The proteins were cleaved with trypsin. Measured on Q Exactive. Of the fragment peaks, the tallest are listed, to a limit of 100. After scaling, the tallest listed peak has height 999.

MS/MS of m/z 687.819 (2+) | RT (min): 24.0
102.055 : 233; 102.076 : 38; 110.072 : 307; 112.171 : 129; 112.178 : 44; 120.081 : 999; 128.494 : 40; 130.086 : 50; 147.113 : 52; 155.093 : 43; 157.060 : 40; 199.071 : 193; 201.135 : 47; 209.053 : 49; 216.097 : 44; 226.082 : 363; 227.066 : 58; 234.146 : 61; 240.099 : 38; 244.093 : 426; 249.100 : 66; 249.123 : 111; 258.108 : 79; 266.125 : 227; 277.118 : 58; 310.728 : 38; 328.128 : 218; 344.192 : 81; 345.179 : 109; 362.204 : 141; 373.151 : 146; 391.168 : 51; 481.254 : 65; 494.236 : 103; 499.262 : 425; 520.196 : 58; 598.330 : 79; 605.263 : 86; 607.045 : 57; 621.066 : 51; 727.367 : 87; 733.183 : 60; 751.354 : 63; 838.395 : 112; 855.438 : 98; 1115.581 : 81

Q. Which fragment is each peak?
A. 147.113 y1, 234.146 y2, 362.204 y3, 499.262 y4, 598.330 y5, 727.367 y6, 855.438 y7, 244.093 b2, 391.168 b3, 520.196 b4, 130.086 y1-NH3, 344.192 y3-H2O, 345.179 y3-NH3, 481.254 y4-H2O, 838.395 y7-NH3, 226.082 b2-H2O, 227.066 b2-NH3, 373.151 b3-H2O, 102.055 a1, 216.097 a2, 240.099 EQ-H2O internal, 249.123 FE-CO internal, 258.108 EQ internal, 266.125 HQ internal, 277.118 FE internal, 494.236 QEVH internal, 110.072 imm. H, 120.081 imm. F

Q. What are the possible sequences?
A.
1) ENFEQEVHQSK - near certain, 99%

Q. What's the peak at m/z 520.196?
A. The m/z 520.196 peak is b4, meaning the first 4 residues (ENFE), charge 1+.

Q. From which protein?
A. Thioredoxin (trxA, S5ZZK6, Treponema pedis), residues 7 to 17.